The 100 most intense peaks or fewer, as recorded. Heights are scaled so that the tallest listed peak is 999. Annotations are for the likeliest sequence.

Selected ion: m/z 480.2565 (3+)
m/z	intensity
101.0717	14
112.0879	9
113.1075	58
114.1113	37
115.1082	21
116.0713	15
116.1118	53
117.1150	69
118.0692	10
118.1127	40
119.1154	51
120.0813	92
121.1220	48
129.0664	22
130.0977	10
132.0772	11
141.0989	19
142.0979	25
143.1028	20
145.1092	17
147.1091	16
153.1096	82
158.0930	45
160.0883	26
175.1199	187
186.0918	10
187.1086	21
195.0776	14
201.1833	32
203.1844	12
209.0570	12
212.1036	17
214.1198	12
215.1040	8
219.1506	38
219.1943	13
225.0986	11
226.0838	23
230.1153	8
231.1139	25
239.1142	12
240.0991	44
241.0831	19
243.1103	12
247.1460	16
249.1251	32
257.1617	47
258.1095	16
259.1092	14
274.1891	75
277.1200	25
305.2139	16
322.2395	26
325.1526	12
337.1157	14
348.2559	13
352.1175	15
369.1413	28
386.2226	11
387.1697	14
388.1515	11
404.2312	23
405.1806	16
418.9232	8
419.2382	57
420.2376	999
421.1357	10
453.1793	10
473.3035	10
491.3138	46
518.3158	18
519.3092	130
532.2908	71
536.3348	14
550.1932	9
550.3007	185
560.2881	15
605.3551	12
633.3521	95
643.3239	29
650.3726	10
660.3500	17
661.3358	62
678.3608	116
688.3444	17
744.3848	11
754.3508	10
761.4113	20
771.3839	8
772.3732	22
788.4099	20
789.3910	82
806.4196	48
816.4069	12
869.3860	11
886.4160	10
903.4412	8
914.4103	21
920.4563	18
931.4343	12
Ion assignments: y1 +R (175.1199) | y2 +V (274.1891) | y4 +EF (550.3007) | y5 +Q (678.3608) | y6 +Q (806.4196) | y7 +N (920.4563) | b1 +[iTRAQ8plex]-D (420.2376) | b2 +V (519.3092) | b3 +N (633.3521) | b4 +Q (761.4113) | y1-NH3 (158.0930) | y2-NH3 (257.1617) | y3-NH3 (404.2312) | y4-H2O (532.2908) | y5-H2O (660.3500) | y5-NH3 (661.3358) | y6-H2O (788.4099) | y6-NH3 (789.3910) | y7-NH3 (903.4412) | b4-NH3 (744.3848) | a2 (491.3138) | a3 (605.3551) | internal-VN (214.1198) | internal-FV-CO (219.1506) | internal-QE-CO (230.1153) | internal-QE-H2O (240.0991) | internal-NQ (243.1103) | internal-FV (247.1460) | internal-EF-CO (249.1251) | internal-QE (258.1095) | internal-EF-H2O (259.1092) | internal-EF (277.1200) | internal-QEF-H2O (387.1697) | internal-QEF (405.1806) | imm. Q (101.0717) | imm. R-NH3 (112.0879) | cleaved tag (305.2139) | tag reporter (113.1075) | tag reporter (114.1113) | tag reporter (115.1082) | tag reporter (116.1118) | tag reporter (117.1150) | tag reporter (118.1127) | tag reporter (119.1154) | tag reporter (121.1220)
Best hit: [iTRAQ8plex]-DVNQQEFVR - confident, 99%
Modified residues: an iTRAQ 8-plex tag on the N-terminus | Formula: C55[13C]7H99N18[15N]O20 | Theoretical neutral mass: 1437.7519 Da | Explained intensity: 74% | Backbone bonds with an ion: 7 of 8 | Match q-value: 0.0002 | Source protein: Small ribosomal subunit protein eS19 (Rps19, Q9CZX8) | Measured neutral mass: 1437.748 Da | Residues the ladder does not order: E6-F7

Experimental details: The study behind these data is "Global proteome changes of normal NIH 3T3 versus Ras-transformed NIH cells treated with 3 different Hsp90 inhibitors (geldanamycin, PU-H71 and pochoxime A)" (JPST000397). Sample source (organism): Mus musculus. Conditions of this sample: material: cultured fibroblast cells; time: 24 h treatment; medium: DMEM with 10% fetal bovine serum; mixed in run: normal NIH-3T3 and Ras-transformed NIH-3T3 cells treated with vehicle (DMSO), geldanamycin, PU-H71 or pochoxime A. The peptides come from proteins digested with trypsin. The experiment used TripleTOF 5600 as its mass spectrometer.